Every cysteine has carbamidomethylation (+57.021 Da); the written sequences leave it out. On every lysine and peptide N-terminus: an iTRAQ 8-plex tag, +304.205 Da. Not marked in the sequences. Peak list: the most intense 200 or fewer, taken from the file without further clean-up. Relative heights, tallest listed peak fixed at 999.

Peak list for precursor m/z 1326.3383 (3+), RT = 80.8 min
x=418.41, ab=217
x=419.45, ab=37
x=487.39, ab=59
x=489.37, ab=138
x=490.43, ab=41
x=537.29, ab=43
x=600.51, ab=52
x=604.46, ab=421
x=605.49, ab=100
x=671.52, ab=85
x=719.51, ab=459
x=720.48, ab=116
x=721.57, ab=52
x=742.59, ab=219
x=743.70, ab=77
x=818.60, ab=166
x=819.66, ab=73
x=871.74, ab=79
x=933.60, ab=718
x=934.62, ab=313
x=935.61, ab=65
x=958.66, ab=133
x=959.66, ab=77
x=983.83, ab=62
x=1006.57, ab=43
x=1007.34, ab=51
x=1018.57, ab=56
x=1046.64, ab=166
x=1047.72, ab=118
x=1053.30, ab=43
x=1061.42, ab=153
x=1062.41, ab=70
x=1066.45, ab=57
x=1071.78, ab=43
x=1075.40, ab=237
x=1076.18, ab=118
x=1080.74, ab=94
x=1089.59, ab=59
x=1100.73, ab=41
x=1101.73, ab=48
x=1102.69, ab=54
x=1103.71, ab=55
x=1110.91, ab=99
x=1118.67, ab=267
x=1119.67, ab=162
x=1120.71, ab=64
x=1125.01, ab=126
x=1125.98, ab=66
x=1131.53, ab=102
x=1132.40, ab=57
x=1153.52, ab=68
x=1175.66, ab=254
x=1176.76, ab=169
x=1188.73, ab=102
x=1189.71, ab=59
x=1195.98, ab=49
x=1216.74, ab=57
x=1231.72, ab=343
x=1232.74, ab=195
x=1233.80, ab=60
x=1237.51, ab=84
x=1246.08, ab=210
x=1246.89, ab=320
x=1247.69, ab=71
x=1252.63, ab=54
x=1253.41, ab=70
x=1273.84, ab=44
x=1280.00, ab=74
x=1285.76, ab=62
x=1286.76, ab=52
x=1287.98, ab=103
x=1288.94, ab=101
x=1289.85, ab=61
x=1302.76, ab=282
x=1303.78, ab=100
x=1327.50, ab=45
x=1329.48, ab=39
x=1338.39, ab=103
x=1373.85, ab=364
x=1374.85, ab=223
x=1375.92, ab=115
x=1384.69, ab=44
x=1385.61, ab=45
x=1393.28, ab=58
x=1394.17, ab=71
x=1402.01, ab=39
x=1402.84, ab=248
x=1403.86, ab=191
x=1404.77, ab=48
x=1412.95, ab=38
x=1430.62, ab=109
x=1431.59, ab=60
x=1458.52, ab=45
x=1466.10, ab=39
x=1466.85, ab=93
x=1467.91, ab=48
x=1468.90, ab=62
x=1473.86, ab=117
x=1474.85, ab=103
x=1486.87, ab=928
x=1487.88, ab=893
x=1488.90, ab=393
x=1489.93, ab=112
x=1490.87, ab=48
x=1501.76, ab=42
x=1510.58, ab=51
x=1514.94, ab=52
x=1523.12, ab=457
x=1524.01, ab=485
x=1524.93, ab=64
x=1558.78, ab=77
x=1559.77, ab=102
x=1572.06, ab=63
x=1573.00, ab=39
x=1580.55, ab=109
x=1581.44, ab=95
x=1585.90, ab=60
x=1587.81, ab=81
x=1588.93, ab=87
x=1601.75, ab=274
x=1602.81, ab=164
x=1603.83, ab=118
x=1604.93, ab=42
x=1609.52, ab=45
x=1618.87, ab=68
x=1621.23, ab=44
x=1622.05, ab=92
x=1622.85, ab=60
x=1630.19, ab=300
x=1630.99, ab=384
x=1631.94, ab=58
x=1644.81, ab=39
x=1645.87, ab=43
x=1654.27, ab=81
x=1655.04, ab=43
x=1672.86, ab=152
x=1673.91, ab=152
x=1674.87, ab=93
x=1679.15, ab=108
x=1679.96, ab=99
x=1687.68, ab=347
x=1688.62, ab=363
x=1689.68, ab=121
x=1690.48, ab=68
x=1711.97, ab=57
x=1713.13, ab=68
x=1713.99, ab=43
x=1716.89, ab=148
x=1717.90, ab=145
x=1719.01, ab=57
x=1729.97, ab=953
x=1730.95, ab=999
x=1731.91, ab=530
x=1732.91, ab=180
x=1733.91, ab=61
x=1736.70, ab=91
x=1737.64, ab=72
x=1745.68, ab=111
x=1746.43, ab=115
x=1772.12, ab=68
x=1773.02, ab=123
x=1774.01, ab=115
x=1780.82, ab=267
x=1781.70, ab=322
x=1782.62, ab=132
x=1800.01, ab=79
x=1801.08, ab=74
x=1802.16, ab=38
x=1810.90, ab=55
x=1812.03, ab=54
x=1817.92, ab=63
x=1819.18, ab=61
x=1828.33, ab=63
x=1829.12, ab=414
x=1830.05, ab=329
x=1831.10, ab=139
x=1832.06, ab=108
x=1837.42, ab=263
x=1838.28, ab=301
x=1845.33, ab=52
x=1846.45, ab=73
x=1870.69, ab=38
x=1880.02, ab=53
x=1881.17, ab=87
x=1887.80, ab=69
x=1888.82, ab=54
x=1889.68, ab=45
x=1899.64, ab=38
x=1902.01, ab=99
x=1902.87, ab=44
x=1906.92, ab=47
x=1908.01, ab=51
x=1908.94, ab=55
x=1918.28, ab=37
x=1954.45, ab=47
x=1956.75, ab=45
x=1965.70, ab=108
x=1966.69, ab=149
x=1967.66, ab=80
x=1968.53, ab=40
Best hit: LADDVDLEQVANETHGHVGADLAALCSEAALQAIR (near certain, 99%)
PTMs: only the fixed ones | Calculated monoisotopic mass: 3975.9903 Da | Error: +0.7 ppm | Matched intensity: 52% | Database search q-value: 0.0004 | Protein: Transitional endoplasmic reticulum ATPase (Vcp, P46462) | Position in protein: 390-424 | Residues whose order the peaks leave open: Q9-V10, H15-H17, S27-E28, Q32-I34
Interpreted peaks: 1730.95 -> y(17) iso1 | 1729.97 -> y(17) | 1486.87 -> y(14) | 1487.88 -> y(14) iso1 | 933.60 -> b(6) | 719.51 -> b(4) | 1523.12 -> y(29)++ | 604.46 -> b(3) | 1829.12 -> y(18) | 1373.85 -> y(13) | 1687.68 -> y(32)++ | 1231.72 -> y(11) | 1830.05 -> y(18) iso1 | 934.62 -> b(6) iso1 | 1630.19 -> y(31)++ | 1302.76 -> y(12) | 1118.67 -> y(10) | 1175.66 -> b(8) | 1402.84 -> b(10) | 1075.40 -> b(17)++ | 742.59 -> y(7) | 418.41 -> b(1) | 1246.08 -> b(21)++ | 1232.74 -> y(11) iso1 | 1403.86 -> b(10) iso1 | 1176.76 -> b(8) iso1 | 1046.64 -> b(7) | 818.60 -> b(5) | 1119.67 -> y(10) iso1 | 1672.86 -> y(16) | 1673.91 -> y(16) iso1 | 1716.89 -> b(13) | 1717.90 -> b(13) iso1 | 489.37 -> b(2) | 958.66 -> y(9) | 1047.72 -> b(7) iso1 | 1473.86 -> b(11) | 720.48 -> b(4) iso1 | 1580.55 -> y(30)++ | 1430.62 -> b(25)++ | 1338.39 -> b(23)++ | 1474.85 -> b(11) iso1 | 1188.73 -> b(20)++ | 605.49 -> b(3) iso1 | 1902.01 -> b(34)++ | 1080.74 -> y(21)++ | 1588.93 -> b(12) iso1 | 671.52 -> y(6) | 1587.81 -> b(12) | 1800.01 -> b(14)-H2O | 743.70 -> y(7) iso1 | 959.66 -> y(9) iso1 | 1801.08 -> b(14)-H2O iso1 | 819.66 -> b(5) iso1 | 1817.92 -> b(14) | 1468.90 -> y(14)-H2O | 487.39 -> y(4) | 600.51 -> y(5) | 490.43 -> b(2) iso1 | 419.45 -> b(1) iso1

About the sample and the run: The sample derives from Rattus rattus. Experimental condition: material: INS-1E insulinoma cells; strain: INS-1E. Proteins were subjected to digestion with trypsin. Precursors were fragmented using CID; instrument: LTQ Orbitrap Velos. Low-resolution MS/MS; allow 0.5 m/z on fragment masses.